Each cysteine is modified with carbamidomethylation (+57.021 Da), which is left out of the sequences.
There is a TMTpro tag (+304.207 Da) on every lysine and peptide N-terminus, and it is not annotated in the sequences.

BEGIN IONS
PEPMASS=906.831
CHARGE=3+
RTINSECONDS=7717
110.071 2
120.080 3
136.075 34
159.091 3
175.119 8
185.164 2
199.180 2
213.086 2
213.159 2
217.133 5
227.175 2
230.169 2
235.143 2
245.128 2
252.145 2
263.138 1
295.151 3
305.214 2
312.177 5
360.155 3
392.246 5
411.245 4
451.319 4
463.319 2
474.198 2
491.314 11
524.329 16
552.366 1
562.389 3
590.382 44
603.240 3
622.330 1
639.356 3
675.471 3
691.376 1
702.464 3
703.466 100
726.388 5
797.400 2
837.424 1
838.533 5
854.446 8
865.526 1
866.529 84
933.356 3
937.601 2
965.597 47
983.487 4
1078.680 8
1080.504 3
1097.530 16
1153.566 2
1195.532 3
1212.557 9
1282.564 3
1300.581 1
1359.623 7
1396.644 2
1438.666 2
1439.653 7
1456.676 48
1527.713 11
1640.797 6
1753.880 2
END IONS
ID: SVVLYVILAPFDNEQSDLVHR
Confidence: very high, 99%
Could also be: none
Chemical formula: C118[13C]7H197N29[15N]2O36
Calculated monoisotopic mass: 2717.4713 Da
Share of listed intensity explained: 94%
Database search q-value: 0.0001
Protein: 26S proteasome non-ATPase regulatory subunit 12 (Psmd12, Q9D8W5)
Protein positions: 269-289
Taxon: Mus musculus
Precursor neutral mass: 2717.471 Da
Stretches of unproven order: none
Assigned peaks: {"imm H": 110.071, "imm F": 120.080, "imm Y": 136.075, "y1": 175.119, "int. VL-28": 185.164, "int. IL-28": 199.180, "int. VL": 213.159, "int. PF-28": 217.133, "int. IL": 227.175, "int. YV-28": 235.143, "int. PF": 245.128, "int. YV": 263.138, "y2-17": 295.151, "cleaved tag": 305.214, "y2": 312.177, "int. PFD": 360.155, "b1": 392.246, "y3": 411.245, "a2": 463.319, "int. PFDN": 474.198, "b2": 491.314, "y4": 524.329, "a3": 562.389, "b3": 590.382, "int. PFDNE": 603.240, "y5-17": 622.330, "y5": 639.356, "a4": 675.471, "b4": 703.466, "y6": 726.388, "y7-17": 837.424, "a5": 838.533, "y7": 854.446, "b5": 866.529, "a6": 937.601, "b6": 965.597, "y8": 983.487, "b7": 1078.680, "y9-17": 1080.504, "y9": 1097.530, "y10-17": 1195.532, "y10": 1212.557, "y11": 1359.623, "y12-18": 1438.666, "y12-17": 1439.653, "y12": 1456.676, "y13": 1527.713, "y14": 1640.797, "y15": 1753.880}

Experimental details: Sample: Mus musculus. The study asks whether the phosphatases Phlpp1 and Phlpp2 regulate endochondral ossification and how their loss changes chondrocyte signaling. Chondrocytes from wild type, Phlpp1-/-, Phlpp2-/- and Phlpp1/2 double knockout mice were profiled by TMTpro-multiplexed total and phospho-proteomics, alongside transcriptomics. Experimental condition: material: chondrocytes; extract: total protein (unenriched); fraction: 10. The digestion used trypsin. The instrument used was Orbitrap Fusion Lumos.